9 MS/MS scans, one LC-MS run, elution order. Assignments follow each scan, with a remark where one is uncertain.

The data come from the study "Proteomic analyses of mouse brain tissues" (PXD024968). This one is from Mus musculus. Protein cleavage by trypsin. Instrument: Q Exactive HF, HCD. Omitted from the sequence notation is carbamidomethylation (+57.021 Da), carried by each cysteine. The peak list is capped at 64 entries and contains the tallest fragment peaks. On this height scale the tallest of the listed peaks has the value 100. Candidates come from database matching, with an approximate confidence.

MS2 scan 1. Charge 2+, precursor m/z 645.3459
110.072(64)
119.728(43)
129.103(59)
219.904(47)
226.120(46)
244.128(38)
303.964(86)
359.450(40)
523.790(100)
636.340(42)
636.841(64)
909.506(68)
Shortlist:
* KDHGEYKATLK	60%
* none of these	40%
Matched peaks:
909.51: y(8)
523.79: y(9)++
244.13: b(2)
129.10: y(1)-H2O
226.12: b(2)-H2O
636.34: precursor-H2O++
636.84: precursor-NH3++
110.07: H immonium

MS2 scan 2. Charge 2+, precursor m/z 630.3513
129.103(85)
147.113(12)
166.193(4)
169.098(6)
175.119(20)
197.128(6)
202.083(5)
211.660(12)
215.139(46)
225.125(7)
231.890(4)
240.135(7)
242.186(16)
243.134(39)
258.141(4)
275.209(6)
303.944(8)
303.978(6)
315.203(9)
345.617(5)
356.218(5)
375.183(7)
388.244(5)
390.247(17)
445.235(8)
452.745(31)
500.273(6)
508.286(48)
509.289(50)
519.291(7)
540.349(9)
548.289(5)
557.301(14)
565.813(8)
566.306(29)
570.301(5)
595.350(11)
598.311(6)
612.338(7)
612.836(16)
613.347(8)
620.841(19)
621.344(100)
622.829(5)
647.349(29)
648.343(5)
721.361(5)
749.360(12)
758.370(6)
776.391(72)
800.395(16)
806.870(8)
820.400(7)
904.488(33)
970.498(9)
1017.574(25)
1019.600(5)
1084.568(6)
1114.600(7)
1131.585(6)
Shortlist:
* EILKEQESRK	99%
Matched peaks:
147.11: y(1)
390.25: y(3)
519.29: y(4)
647.35: y(5)
776.39: y(6)
904.49: y(7)
452.75: y(7)++
1017.57: y(8)
509.29: y(8)++
243.13: b(2)
356.22: b(3)
557.30: b(9)++
129.10: y(1)-H2O
225.13: b(2)-H2O
595.35: b(5)-H2O
548.29: b(9)-H2O++
215.14: a(2)
621.34: precursor-H2O++
242.19: int. LK

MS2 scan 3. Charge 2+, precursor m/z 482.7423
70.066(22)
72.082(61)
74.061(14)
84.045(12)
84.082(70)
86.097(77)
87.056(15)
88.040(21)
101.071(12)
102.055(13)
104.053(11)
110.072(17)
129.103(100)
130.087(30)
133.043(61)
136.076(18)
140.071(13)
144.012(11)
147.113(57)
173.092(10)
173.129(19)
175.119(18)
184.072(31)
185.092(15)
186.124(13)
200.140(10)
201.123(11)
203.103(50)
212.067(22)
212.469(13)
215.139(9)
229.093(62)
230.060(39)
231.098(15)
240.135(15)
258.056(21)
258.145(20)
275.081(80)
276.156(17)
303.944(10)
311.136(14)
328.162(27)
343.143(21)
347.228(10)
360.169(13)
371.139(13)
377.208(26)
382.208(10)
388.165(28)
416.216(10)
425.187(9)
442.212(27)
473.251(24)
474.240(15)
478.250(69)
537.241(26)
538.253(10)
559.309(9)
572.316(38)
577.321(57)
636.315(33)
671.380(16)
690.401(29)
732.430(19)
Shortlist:
* CNIVTTEK	99%
Matched peaks:
147.11: y(1)
276.16: y(2)
377.21: y(3)
478.25: y(4)
577.32: y(5)
690.40: y(6)
275.08: b(2)
388.17: b(3)
129.10: y(1)-H2O
130.09: y(1)-NH3
258.15: y(2)-H2O
559.31: y(5)-H2O
258.06: b(2)-NH3
371.14: b(3)-NH3
133.04: a(1)
360.17: a(3)
72.08: V immonium
74.06: T immonium
84.05: E-H2O immonium
84.08: K-NH3 immonium
86.10: L/I immonium
87.06: N immonium
102.06: E immonium

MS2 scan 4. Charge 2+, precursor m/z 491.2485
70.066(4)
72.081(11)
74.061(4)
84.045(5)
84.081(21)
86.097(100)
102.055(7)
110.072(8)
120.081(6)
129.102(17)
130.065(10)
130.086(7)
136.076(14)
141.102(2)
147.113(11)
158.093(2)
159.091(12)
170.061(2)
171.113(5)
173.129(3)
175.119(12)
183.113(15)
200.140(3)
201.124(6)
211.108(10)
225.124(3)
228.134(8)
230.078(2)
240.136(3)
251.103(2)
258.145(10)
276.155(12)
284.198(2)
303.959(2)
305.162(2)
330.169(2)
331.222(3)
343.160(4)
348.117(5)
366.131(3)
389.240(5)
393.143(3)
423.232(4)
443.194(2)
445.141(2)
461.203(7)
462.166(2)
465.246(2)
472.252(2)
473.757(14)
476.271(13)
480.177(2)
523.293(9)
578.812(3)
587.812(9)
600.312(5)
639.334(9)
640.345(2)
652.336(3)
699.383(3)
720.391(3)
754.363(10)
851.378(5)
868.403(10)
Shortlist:
* LNDYSIEK	99%
Matched peaks:
147.11: y(1)
276.16: y(2)
389.24: y(3)
476.27: y(4)
639.33: y(5)
754.36: y(6)
868.40: y(7)
228.13: b(2)
343.16: b(3)
129.10: y(1)-H2O
130.09: y(1)-NH3
258.15: y(2)-H2O
851.38: y(7)-NH3
211.11: b(2)-NH3
200.14: a(2)
173.13: int. SI-CO
183.11: int. SI-H2O
201.12: int. SI
230.08: int. ND
251.10: int. YS
330.17: int. SIE
348.12: int. DYS-H2O
366.13: int. DYS
393.14: int. NDY
84.05: E-H2O immonium
84.08: K-NH3 immonium
86.10: L/I immonium
102.06: E immonium
136.08: Y immonium

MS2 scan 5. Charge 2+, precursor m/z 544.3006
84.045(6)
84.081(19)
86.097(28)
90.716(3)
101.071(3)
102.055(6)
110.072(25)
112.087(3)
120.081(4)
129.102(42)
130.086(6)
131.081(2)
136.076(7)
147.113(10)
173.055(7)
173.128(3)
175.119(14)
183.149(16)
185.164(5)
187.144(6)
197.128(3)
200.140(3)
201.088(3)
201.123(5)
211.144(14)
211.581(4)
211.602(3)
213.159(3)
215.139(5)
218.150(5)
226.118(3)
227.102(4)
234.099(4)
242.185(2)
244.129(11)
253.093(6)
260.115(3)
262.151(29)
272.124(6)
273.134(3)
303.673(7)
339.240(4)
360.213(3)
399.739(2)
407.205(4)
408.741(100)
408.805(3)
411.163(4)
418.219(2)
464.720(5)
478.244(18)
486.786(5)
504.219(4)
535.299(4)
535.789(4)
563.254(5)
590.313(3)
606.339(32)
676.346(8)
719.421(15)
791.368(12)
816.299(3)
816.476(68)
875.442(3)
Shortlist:
* DGVPLKATMR	99%
Matched peaks:
175.12: y(1)
407.21: y(3)
478.24: y(4)
606.34: y(5)
303.67: y(5)++
719.42: y(6)
360.21: y(6)++
816.48: y(7)
408.74: y(7)++
486.79: y(9)++
173.06: b(2)
272.12: b(3)
399.74: y(7)-H2O++
244.13: a(3)
535.30: precursor-H2O++
535.79: precursor-NH3++
183.15: int. PL-CO
197.13: int. VP
200.14: int. KA
211.14: int. PL
242.19: int. LK
339.24: int. PLK
84.08: K-NH3 immonium
86.10: L/I immonium
112.09: R-NH3 immonium

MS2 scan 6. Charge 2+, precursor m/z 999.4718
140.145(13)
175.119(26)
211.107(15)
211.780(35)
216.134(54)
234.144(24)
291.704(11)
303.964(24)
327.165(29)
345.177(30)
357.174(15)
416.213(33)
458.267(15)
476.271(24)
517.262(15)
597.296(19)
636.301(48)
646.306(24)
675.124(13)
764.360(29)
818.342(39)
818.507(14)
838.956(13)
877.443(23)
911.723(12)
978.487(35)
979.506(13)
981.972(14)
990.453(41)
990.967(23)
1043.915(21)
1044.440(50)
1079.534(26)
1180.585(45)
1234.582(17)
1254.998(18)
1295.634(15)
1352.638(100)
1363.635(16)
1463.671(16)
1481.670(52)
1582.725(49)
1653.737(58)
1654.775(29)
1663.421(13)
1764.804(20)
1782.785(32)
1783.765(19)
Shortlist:
* SKEATEGDTTTLQCELSK	99%
Matched peaks:
234.14: y(2)
476.27: y(4)
636.30: y(5)
764.36: y(6)
877.44: y(7)
978.49: y(8)
1079.53: y(9)
1180.59: y(10)
1295.63: y(11)
1352.64: y(12)
1481.67: y(13)
1582.73: y(14)
1653.74: y(15)
1782.79: y(16)
216.13: b(2)
345.18: b(3)
416.21: b(4)
517.26: b(5)
646.31: b(6)
818.34: b(8)
1234.58: b(12)
1764.80: b(16)
458.27: y(4)-H2O
1463.67: y(13)-H2O
327.17: b(3)-H2O
990.45: precursor-H2O++
990.97: precursor-NH3++

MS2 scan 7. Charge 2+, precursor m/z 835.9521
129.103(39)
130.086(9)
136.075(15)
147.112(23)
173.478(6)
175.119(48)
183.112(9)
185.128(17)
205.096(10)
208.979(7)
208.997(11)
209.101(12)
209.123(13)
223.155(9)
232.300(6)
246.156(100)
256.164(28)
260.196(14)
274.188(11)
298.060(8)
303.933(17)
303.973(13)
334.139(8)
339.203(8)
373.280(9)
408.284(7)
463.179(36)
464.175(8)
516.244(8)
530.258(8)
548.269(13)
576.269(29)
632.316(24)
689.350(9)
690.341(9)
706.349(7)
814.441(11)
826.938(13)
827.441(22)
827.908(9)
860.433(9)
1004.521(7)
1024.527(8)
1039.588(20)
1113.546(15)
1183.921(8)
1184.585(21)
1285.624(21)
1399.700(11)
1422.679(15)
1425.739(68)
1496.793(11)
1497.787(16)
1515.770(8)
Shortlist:
* LAALTAGGRVEWAEAR	90%
Matched peaks:
175.12: y(1)
246.16: y(2)
632.32: y(5)
860.43: y(7)
185.13: b(2)
256.16: b(3)
1039.59: b(11)
1425.74: b(14)
1496.79: b(15)
1113.55: y(10)-NH3
1184.59: y(11)-NH3
1285.62: y(12)-NH3
826.94: precursor-H2O++
827.44: precursor-NH3++
1497.79: b(15) M+1

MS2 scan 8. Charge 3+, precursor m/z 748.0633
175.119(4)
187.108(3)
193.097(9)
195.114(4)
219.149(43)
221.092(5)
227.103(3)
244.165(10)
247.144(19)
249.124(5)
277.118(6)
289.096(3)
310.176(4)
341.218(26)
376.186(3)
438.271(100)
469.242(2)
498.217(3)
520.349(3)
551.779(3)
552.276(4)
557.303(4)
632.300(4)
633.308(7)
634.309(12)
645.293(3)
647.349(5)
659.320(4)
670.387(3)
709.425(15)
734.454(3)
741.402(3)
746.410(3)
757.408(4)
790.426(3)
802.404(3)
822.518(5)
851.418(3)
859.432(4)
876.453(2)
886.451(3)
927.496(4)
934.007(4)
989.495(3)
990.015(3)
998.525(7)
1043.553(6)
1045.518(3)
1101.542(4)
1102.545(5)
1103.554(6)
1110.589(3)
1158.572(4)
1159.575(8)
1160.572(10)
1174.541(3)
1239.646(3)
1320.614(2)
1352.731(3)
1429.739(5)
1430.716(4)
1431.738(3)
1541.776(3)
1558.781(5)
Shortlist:
* VFEGETVKLECQISAIPPPK	99%
Matched peaks:
244.17: y(2)
341.22: y(3)
438.27: y(4)
709.43: y(7)
822.52: y(8)
1110.59: y(10)
1239.65: y(11)
1352.73: y(12)
934.01: y(17)++
998.53: y(18)++
247.14: b(2)
376.19: b(3)
990.02: y(18)-NH3++
645.29: b(6)-H2O
219.15: a(2)
195.11: int. PP
249.12: int. FE-CO
277.12: int. FE
289.10: int. CQ

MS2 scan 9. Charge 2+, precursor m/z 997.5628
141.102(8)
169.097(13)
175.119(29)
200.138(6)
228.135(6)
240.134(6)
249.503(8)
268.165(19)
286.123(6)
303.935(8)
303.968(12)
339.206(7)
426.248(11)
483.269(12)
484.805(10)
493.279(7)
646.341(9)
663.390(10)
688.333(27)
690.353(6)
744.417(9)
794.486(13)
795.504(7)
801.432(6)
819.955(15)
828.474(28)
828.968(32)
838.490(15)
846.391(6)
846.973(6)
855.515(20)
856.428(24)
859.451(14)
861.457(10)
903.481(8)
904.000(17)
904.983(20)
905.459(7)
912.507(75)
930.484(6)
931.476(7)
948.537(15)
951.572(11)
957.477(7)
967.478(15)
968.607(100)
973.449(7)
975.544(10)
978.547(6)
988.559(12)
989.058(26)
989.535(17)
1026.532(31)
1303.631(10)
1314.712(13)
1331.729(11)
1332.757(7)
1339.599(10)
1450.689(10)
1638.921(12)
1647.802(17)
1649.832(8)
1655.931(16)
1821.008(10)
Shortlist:
* VAPAPAGVFTDIPISNIRR	90%
Matched peaks:
175.12: y(1)
855.52: y(7)
968.61: y(8)
1331.73: y(11)
744.42: y(13)++
1655.93: y(15)
828.47: y(15)++
912.51: y(17)++
268.17: b(3)
339.21: b(4)
663.39: b(8)
1026.53: b(11)
838.49: y(7)-NH3
951.57: y(8)-NH3
1314.71: y(11)-NH3
1638.92: y(15)-NH3
819.96: y(15)-NH3++
904.00: y(17)-NH3++
988.56: precursor-H2O++
989.06: precursor-NH3++
141.10: int. AP-CO
169.10: int. AP
200.14: int. NI-CO
228.14: int. NI
240.13: int. APA
493.28: int. PAPAGV